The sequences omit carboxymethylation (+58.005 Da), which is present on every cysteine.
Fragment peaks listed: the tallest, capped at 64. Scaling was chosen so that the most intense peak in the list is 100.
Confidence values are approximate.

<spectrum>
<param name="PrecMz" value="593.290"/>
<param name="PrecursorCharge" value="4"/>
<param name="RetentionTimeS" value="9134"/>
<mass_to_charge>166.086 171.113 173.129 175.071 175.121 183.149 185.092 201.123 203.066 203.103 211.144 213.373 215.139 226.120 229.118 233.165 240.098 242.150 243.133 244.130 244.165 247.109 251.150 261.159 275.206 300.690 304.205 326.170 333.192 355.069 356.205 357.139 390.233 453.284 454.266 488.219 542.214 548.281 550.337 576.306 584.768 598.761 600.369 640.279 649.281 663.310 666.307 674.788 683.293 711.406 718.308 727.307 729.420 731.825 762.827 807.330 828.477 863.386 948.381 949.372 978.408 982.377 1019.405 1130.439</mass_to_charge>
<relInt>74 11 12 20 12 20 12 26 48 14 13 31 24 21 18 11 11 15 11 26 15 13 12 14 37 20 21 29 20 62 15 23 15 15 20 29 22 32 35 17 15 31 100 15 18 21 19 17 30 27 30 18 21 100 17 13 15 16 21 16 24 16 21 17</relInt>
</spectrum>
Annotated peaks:
275.206	y2+
300.690	y5++
326.170	int. VEP
356.205	y6-H2O++
390.233	y3+
454.266	int. PLDK
542.214	b8++
598.761	b9++
600.369	y5+
640.279	b10-H2O++
649.281	b10++
711.406	y6-H2O+
727.307	b12-H2O++
729.420	y6+
762.827	b13-H2O++
828.477	y7+
Proposed sequence: M[Oxidation]EFHHQQELTSSAVEPLDKK, probability 0.90
PTMs: oxidation on M1
Formula: C102H160N28O35S
Share of listed intensity explained: 27%
Backbone bonds with an ion: 8 of 19
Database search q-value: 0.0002
Protein: Microtubule-associated protein (MAP2, A0A2R8P7U8)
Protein positions: 322-341
Further peaks fit a co-eluting peptide: SDLPGSDKDAEDGSAWK/3 at m/z 593.27, with b2+ 203.066, y2+ 333.192, y5+ 548.281, y6+ 663.310, y8+ 863.386, y9+ 978.408

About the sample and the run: The study covers Callithrix jacchus and Mus musculus. Conditions of this sample: health: normal; time: adult; extract: postsynaptic density fraction. Protein digestion was performed with trypsin. Data were collected with HCD fragmentation on Q Exactive HF-X.